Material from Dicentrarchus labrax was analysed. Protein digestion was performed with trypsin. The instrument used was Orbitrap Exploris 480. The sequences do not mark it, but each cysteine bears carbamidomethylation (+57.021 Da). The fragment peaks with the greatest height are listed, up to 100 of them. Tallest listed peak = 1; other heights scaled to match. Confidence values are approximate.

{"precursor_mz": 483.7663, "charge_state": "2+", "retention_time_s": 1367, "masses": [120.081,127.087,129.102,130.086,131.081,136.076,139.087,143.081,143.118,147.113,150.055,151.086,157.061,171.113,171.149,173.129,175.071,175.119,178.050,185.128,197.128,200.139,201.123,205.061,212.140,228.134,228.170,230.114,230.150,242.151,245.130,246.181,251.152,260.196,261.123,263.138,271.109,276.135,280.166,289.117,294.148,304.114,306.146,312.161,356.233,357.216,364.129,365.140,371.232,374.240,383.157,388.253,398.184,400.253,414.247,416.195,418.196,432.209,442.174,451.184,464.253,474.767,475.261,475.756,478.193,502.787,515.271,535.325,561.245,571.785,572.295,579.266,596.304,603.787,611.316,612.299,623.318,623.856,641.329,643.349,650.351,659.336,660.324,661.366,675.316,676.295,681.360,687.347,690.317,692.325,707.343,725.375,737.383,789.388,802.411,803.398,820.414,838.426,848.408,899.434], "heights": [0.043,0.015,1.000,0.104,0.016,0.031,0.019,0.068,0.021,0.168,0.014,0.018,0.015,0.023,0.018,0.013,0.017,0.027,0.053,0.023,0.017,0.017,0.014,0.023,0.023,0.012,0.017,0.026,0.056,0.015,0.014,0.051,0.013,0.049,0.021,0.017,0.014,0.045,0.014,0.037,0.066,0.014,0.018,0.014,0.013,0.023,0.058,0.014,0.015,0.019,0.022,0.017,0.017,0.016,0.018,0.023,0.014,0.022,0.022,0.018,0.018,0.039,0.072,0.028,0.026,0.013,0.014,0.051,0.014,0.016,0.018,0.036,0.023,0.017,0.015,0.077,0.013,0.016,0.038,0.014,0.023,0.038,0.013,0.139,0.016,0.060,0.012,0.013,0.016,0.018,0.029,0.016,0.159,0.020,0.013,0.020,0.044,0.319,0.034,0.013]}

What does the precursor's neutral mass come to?
965.518 Da [(m/z − 1.00728) × 2].

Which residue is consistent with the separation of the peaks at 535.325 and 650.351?
The residue matching the gap of 115.026 is aspartate (D), residue mass 115.027.

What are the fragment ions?
147.113: y1 +K, 260.196: y2 +L, 388.253: y3 +Q, 535.325: y4 +F, 650.351: y5 +D, 737.383: y6 +S, 838.426: y7 +T, 230.150: b2 +KT, 432.209: b4 +SD, 707.343: b6 +FQ, 820.414: b7 +L, 129.102: y1-H2O, 130.086: y1-NH3, 371.232: y3-NH3, 212.140: b2-H2O, 690.317: b6-NH3, 802.411: b7-H2O, 803.398: b7-NH3, 304.114: internal TSD, 451.184: internal TSDF, 478.193: internal SDFQ, 120.081: immonium F

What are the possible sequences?
KTSDFQLK
Probability: 99%
Other contenders: none

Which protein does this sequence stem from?
B30.2/SPRY domain-containing protein (si:ch211-14a17.10, A0A8P4GA14), residues 346 to 353.

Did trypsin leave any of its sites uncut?
1 left uncut: after K1.

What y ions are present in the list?
y1, y2, y3, y4, y5, y6 and y7.